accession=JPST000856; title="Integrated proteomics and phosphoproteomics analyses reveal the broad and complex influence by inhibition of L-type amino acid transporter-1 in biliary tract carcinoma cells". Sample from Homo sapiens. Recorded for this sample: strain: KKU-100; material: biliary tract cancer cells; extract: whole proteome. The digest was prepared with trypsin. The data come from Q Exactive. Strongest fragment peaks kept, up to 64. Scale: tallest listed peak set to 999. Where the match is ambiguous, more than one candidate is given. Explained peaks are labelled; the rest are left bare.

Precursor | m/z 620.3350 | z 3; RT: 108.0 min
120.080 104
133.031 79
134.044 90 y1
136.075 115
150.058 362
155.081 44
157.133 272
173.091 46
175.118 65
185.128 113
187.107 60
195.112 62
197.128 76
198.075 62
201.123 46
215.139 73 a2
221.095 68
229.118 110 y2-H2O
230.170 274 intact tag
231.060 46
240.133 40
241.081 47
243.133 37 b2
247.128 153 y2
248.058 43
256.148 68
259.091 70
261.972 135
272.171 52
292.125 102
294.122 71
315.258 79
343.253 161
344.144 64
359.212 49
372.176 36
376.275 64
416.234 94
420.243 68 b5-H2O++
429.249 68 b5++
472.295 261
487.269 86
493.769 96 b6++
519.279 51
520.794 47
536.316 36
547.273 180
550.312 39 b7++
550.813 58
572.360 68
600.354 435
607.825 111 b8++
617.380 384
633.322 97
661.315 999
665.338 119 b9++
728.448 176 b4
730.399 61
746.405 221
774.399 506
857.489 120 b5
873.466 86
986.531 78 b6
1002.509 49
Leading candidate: IEQK[TMT6plex]EELDDVIALD
Posterior probability: 0.99
Alternative assignments: -
Modifications: a TMT 6/10/11-plex tag on K4
Formula: C78[13C]4H136N17[15N]O30
Monoisotopic mass: 1857.9774 Da
Mass error: +3.1 ppm
Intensity explained: 20%
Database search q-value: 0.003
Protein: SUMO-activating enzyme subunit 2 (UBA2, Q9UBT2)
Position in protein: 627-640